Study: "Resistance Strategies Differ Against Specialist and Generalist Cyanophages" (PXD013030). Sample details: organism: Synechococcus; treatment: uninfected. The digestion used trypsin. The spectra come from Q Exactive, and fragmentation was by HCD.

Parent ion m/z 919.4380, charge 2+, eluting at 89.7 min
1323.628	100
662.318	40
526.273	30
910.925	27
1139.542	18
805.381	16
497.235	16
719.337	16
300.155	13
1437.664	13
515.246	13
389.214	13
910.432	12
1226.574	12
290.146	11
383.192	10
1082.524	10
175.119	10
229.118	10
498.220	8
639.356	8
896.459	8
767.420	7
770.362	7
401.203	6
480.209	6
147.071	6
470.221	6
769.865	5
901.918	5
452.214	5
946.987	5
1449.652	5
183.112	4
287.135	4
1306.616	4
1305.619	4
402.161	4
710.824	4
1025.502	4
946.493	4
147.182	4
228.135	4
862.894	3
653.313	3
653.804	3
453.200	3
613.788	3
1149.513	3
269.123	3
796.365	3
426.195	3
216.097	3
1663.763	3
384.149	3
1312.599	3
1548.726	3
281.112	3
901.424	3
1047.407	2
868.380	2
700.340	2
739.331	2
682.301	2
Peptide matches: {"LDATNPSGGEEQIHVDR": 0.99}
Formula: C75H120N24O30
Monoisotopic mass: 1836.8602 Da
Bond coverage: 16 of 16
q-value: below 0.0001
Observed mass: 1836.861 Da
Stretches of unproven order: none
Ion assignments: 175.119 -> y1, 216.097 -> int(TN), 229.118 -> b2, 269.123 -> int(ATN-18), 287.135 -> int(ATN), 290.146 -> y2, 300.155 -> b3, 383.192 -> b4-18, 389.214 -> y3, 401.203 -> b4, 402.161 -> int(DATN), 497.235 -> b5-18, 498.220 -> b5-17, 515.246 -> b5, 526.273 -> y4, 613.788 -> y11^2+, 639.356 -> y5, 653.313 -> y12-18^2+, 653.804 -> y12-17^2+, 662.318 -> y12^2+, 682.301 -> b7-17, 710.824 -> y13-17^2+, 719.337 -> y13^2+, 739.331 -> b8-17, 767.420 -> y6, 769.865 -> y14^2+, 770.362 -> y14^2+ isotope, 805.381 -> y15^2+, 862.894 -> y16^2+, 896.459 -> y7, 910.432 -> prec-18^2+, 910.925 -> prec-17^2+, 1025.502 -> y8, 1082.524 -> y9, 1139.542 -> y10, 1226.574 -> y11, 1305.619 -> y12-18, 1306.616 -> y12-18 isotope, 1312.599 -> b13, 1323.628 -> y12, 1437.664 -> y13, 1449.652 -> b14, 1548.726 -> b15, 1663.763 -> b16